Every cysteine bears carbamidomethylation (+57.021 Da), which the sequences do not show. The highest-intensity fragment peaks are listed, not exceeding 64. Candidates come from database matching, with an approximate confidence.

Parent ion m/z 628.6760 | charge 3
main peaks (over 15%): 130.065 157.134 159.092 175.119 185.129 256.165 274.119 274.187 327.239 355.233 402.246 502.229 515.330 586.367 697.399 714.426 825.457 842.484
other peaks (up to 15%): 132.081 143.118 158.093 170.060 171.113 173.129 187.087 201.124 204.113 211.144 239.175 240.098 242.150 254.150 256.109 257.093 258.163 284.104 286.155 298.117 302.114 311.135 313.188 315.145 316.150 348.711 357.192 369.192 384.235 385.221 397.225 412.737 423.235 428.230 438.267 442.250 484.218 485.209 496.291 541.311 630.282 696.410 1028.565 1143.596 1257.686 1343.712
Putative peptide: ALAVWSLDWQQALQVR
Confidence: 99%
Molecular formula: C87H134N24O23; Calculated mass: 1883.0054 Da; Precursor error: +0.4 ppm; Bonds covered: 13 of 15; Species: Homo sapiens; Neutral mass: 1883.006 Da; Residues whose order the peaks leave open: A1-L2, S6-L7
Interpreted peaks: y1 at 175.119 | y2 at 274.187 | y3 at 402.246 | y4 at 515.330 | y5 at 586.367 | y6 at 714.426 | y7 at 842.484 | y8 at 1028.565 | y9 at 1143.596 | y11 at 1343.712 | b2 at 185.129 | b3 at 256.165 | b4 at 355.233 | b5 at 541.311 | y1-NH3 at 158.093 | y3-H2O at 384.235 | y3-NH3 at 385.221 | y6-NH3 at 697.399 | y7-NH3 at 825.457 | a2 at 157.134 | a4 at 327.239 | int AV-CO at 143.118 | int AV at 171.113 | int SL-CO at 173.129 | int SL at 201.124 | int LQ at 242.150 | int WS-H2O at 256.109 | int WS at 274.119 | int VW at 286.155 | int DW at 302.114 | int QAL at 313.188 | int WQ at 315.145 | int SLD at 316.150 | int AVW at 357.192 | int WSLD at 502.229 | imm. W at 159.092

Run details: Sample from Homo sapiens. For digestion, trypsin was used. Fragmentation = HCD.